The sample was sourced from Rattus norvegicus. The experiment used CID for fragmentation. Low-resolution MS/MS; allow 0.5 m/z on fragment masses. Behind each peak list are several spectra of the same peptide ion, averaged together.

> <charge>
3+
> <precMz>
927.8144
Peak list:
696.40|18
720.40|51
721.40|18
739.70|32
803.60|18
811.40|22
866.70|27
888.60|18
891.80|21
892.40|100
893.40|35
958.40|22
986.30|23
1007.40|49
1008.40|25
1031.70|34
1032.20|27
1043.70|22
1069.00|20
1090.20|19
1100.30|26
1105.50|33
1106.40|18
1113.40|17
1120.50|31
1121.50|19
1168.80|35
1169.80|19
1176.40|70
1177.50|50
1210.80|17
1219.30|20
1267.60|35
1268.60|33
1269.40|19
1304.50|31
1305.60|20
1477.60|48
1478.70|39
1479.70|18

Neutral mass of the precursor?
A neutral mass of 2780.421 Da follows from (m/z − 1.00728) × 3.

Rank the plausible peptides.
AINFHLDFFAKPIFIDGDYPDVVK
Confidence: confident

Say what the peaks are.
b6 696.40
y6 720.40
y6 M+1 721.40
y13²⁺ 739.70
y14²⁺ 803.60
b7 811.40
y22³⁺ 866.70
y8 892.40
y8 M+1 893.40
b8 958.40
y17²⁺ 986.30
y9 1007.40
y9 M+1 1008.40
b18²⁺ 1031.70
y18²⁺ 1043.70
y19²⁺ 1100.30
b9 1105.50
b9 M+1 1106.40
b19²⁺ 1113.40
y10 1120.50
y10 M+1 1121.50
y20²⁺ 1168.80
b10 1176.40
b10 M+1 1177.50
b21²⁺ 1219.30
y11 1267.60
b11 1304.50
b11 M+1 1305.60
y13 1477.60
y13 M+1 1478.70

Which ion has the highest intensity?
At m/z 892.40 the ion is y8, which denotes the last 8 residues (GDYPDVVK), charge 1+.